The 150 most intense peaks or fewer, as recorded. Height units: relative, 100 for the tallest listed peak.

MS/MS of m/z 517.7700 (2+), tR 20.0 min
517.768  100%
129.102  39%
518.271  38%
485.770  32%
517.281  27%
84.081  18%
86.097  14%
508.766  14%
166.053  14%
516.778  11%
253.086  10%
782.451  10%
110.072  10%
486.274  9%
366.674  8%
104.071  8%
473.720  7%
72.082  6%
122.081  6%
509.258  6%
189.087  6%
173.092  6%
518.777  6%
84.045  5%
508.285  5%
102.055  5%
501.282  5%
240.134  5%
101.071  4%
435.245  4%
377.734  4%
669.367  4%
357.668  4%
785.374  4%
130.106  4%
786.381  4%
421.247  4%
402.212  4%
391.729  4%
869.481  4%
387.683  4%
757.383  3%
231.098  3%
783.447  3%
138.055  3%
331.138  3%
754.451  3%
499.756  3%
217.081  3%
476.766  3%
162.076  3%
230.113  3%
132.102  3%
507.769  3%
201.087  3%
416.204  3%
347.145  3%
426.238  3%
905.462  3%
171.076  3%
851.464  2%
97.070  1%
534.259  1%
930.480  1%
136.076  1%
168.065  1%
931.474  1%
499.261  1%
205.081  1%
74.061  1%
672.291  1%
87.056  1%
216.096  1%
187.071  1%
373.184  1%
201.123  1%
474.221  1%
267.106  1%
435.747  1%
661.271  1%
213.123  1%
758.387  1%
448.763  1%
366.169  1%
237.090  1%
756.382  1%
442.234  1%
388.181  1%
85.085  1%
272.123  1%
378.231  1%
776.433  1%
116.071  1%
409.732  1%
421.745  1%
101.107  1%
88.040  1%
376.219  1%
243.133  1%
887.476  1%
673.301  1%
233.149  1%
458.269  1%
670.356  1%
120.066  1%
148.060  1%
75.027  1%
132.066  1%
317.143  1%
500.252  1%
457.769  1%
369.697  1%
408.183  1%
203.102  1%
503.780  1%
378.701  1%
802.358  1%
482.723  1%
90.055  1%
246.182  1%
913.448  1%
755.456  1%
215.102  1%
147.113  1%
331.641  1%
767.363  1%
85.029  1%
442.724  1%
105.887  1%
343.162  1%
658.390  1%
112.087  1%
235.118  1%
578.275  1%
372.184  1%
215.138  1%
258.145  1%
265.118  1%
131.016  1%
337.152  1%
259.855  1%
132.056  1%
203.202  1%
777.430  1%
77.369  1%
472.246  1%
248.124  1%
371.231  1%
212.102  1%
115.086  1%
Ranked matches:
1) SERKPALSM[+15.9949]: 0.99
Mods: oxidation on M9 | Molecular formula: C42H75N13O15S | Error: +2.7 ppm | Matched intensity: 54% | From protein: DNA replication factor Cdt1 (CDT1, Q9H211) | Position in protein: 467-475 | Taxon: Homo sapiens | Neutral mass: 1033.525 Da
Annotation:
  517.768 precursor++
  518.271 precursor++ iso1
  485.770 precursor-CH4SO++
  84.081 immonium K-NH3
  86.097 immonium L/I
  508.766 precursor-H2O++
  166.053 y1
  253.086 y2
  782.451 b7
  486.274 precursor-CH4SO++ iso1
  509.258 precursor-NH3++
  189.087 a2
  518.777 precursor++ iso2
  84.045 immonium E-H2O
  102.055 immonium E
  501.282 b4
  435.245 b8++
  377.734 y7-CH4SO++
  669.367 b6
  391.729 b7++
  869.481 b8
  754.451 a7
  217.081 b2
  426.238 b8-H2O++
  851.464 b8-H2O
  534.259 y5
  373.184 b3
  435.747 b8++ iso1
  366.169 y3
  85.085 immonium K-NH3 iso1
  409.732 y7++
  101.107 immonium K
  755.456 a7 iso1
  112.087 immonium R-NH3

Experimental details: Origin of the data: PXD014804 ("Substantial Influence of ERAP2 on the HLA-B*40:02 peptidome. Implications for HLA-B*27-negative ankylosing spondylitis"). Sampled organism(s): Homo sapiens. Protease treatment was omitted before the peptides were measured. Spectra from Q Exactive, fragmentation method HCD.